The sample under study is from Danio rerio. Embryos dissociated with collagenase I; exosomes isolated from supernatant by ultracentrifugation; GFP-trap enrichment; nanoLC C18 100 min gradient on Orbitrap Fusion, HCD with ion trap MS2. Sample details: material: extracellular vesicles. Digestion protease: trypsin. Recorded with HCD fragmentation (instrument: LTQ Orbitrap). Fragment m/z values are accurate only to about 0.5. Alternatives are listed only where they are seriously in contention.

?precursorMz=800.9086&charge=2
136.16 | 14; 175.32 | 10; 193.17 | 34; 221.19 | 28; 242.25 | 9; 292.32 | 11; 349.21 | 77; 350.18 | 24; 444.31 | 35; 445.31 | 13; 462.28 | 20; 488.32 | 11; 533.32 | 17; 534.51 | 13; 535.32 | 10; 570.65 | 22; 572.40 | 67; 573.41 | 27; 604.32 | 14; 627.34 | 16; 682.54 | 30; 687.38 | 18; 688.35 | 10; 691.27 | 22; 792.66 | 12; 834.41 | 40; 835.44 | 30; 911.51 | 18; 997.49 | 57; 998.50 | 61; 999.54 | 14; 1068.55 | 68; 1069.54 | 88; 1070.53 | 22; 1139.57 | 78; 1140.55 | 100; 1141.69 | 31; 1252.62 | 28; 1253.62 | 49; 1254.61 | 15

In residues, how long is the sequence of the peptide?
Length: 14 residues.

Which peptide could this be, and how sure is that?
GYQLAAYFDKPTAR
Confidence: 99%

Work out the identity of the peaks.
136.16 -> immonium Y; 193.17 -> a2+; 221.19 -> b2+; 349.21 -> b3+; 350.18 -> b3+ isotope; 444.31 -> y4+; 462.28 -> b4+; 533.32 -> b5+; 572.40 -> y5+; 573.41 -> y5+ isotope; 604.32 -> b6+; 687.38 -> y6+; 688.35 -> y6+ isotope; 834.41 -> y7+; 997.49 -> y8+; 1068.55 -> y9+; 1139.57 -> y10+; 1140.55 -> b10-NH3+; 1141.69 -> b10-NH3+ isotope; 1252.62 -> y11+

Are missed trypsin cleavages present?
Zero missed sites.

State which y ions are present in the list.
y4, y5, y6, y7, y8, y9, y10 and y11.